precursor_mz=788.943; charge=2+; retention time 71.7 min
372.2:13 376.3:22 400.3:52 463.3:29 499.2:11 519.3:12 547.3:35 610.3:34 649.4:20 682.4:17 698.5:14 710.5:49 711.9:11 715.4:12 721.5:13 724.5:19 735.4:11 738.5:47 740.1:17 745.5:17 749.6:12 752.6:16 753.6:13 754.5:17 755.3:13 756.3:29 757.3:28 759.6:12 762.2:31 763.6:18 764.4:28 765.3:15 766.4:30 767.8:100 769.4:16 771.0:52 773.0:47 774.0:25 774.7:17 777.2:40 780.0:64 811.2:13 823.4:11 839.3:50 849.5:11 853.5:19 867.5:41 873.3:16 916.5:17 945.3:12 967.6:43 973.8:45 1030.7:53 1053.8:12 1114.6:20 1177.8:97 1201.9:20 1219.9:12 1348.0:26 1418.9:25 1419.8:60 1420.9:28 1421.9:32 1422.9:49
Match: (+229.16)-K(+42.01)FYEQFSK(+229.16)
Reliability: confident, 99%
PTMs: a TMT 6/10/11-plex tag on the N-terminus, acetylation on K1 and a TMT 6/10/11-plex tag on K8
Elemental formula: C70[13C]8H115N13[15N]2O19
Share of listed intensity explained: 39%
Bonds covered: 7 of 7
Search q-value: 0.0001
Organism: Homo sapiens
Observed mass: 1575.871 Da
Order not fixed by the main ion series: none
Peaks accounted for:
372.2 13 a1+
376.3 22 y1+
400.3 52 b1+
463.3 29 y2+
499.2 11 unknown
519.3 12 a2+
547.3 35 b2+
610.3 34 y3+
649.4 20 unknown
682.4 17 a3+
698.5 14 unknown
710.5 49 b3+
711.9 11 unknown
715.4 12 unknown
721.5 13 y4-NH3+
724.5 19 unknown
735.4 11 unknown
738.5 47 y4+
740.1 17 unknown
745.5 17 unknown
749.6 12 unknown
752.6 16 unknown
753.6 13 unknown
754.5 17 unknown
755.3 13 unknown
756.3 29 unknown
757.3 28 unknown
759.6 12 unknown
762.2 31 unknown
763.6 18 unknown
764.4 28 unknown
765.3 15 unknown
766.4 30 unknown
767.8 100 unknown
769.4 16 unknown
771.0 52 unknown
773.0 47 unknown
774.0 25 unknown
774.7 17 unknown
777.2 40 unknown
780.0 64 precursor-H2O++
811.2 13 unknown
823.4 11 unknown
839.3 50 b4+
849.5 11 y5-H2O+
853.5 19 unknown
867.5 41 y5+
873.3 16 unknown
916.5 17 unknown
945.3 12 unknown
967.6 43 b5+
973.8 45 unknown
1030.7 53 y6+
1053.8 12 unknown
1114.6 20 b6+
1177.8 97 y7+
1201.9 20 unknown
1219.9 12 unknown
1348.0 26 unknown
1418.9 25 unknown
1419.8 60 unknown
1420.9 28 unknown
1421.9 32 unknown
1422.9 49 unknown

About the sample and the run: Organism: Homo sapiens. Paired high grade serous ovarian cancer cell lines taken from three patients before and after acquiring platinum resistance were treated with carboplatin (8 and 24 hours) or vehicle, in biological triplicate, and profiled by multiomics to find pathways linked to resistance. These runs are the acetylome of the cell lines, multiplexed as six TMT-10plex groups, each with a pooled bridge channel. Sample conditions: material: cells; health: high grade serous ovarian cancer; extract: acetyl-lysine peptide enrichment (acetylome); multiplexed conditions: cell line pairs (platinum-sensitive and resistant), carboplatin 8 h, 24 h or vehicle, plus bridge channel. Digest: trypsin. Instrument: Orbitrap Fusion (fragmentation by CID). Fragment tolerance: 0.5 m/z.